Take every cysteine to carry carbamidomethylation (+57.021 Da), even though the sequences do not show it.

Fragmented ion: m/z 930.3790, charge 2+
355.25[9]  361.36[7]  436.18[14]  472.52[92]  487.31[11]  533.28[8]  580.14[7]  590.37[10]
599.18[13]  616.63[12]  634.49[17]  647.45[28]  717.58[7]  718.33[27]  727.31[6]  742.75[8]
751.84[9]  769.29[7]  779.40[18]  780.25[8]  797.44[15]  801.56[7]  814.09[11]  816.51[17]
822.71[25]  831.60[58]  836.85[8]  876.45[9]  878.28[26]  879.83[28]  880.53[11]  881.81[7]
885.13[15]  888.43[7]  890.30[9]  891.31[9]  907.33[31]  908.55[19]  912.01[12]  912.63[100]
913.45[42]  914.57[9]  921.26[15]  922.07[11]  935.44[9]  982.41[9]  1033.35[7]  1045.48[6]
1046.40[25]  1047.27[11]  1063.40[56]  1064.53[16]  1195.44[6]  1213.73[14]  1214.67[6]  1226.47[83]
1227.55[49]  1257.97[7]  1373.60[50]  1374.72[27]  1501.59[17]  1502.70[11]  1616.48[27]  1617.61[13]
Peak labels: 533.28 = y4 | 590.37 = y5 +G | 647.45 = y6 +G | 718.33 = y7 +A | 878.28 = y8 +C | 935.44 = y9 +G | 1063.40 = y10 +Q | 1226.47 = y11 +Y | 1373.60 = y12 +F | 1501.59 = y13 +Q | 831.60 = y14(2+) +C | 879.83 = y15(2+) +P | 487.31 = b4 | 634.49 = b5 +F | 797.44 = b6 +Y | 982.41 = b8 +QG | 1616.48 = b14 | 355.25 = y3-H2O | 1045.48 = y10-H2O | 1046.40 = y10-NH3 | 779.40 = b6-H2O | 907.33 = b7-H2O | 1195.44 = b10-H2O | 769.29 = a6 | 921.26 = precursor-H2O(2+) | 1047.27 = y10-NH3+i | 1064.53 = y10+i | 1227.55 = y11+i | 1374.72 = y12+i | 1502.70 = y13+i | 1617.61 = b14+i
Match: TPCQFYQGCAGGCEPK
Probability correct: 99%
PTMs: only the fixed ones; Chemical formula: C77H114N22O26S3; Intensity explained: 57%; Precursor neutral mass: 1858.743 Da

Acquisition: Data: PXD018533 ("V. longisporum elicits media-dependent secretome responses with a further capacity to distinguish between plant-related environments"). Sample origin: Verticillium longisporum. Sample details: strain: Vl43; material: culture supernatant (exoproteome); medium: simulated xylem medium; time: 4 days in test medium after 4 days pre-culture. Proteins were digested with trypsin. Instrument = LTQ Orbitrap Velos; fragmentation = CID. MS2 resolution: low (0.5 m/z tolerance).